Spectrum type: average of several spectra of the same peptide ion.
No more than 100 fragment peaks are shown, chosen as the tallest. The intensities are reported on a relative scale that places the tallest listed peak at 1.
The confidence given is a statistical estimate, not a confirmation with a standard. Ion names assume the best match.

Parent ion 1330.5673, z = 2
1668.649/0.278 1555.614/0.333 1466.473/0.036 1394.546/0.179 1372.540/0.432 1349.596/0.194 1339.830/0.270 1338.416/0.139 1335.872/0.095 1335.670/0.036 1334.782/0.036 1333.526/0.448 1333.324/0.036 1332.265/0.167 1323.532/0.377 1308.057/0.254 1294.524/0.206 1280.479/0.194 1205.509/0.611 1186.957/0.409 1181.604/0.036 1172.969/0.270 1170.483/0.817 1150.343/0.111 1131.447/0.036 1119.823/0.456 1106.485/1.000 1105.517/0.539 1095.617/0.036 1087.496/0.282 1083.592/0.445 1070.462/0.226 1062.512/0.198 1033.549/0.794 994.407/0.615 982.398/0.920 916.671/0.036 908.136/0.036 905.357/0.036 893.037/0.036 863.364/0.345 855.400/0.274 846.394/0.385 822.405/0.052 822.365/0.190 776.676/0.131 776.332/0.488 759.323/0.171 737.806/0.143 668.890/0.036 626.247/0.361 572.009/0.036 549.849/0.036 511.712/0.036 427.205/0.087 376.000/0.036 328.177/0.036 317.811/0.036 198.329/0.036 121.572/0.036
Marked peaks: 822.365 is y_7, 982.398 is y_8 +C[Carbamidomethyl], 1555.614 is y_14, 1668.649 is y_15 +L, 1205.509 is y_22^2, 776.332 is b_7, 1105.517 is b_10 +DTL, 1087.496 is b_10-H2O
Best candidate: YSAPEEVDTLPSTC[Carbamidomethyl]GAC[Carbamidomethyl]GTEC[Carbamidomethyl]VTR
Match confidence: probable
Mods: carbamidomethylation on C14, carbamidomethylation on C17 and carbamidomethylation on C21 | Matched intensity: 25%

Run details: The biological source of the sample is Zea mays. The peptide ions were fragmented by CID.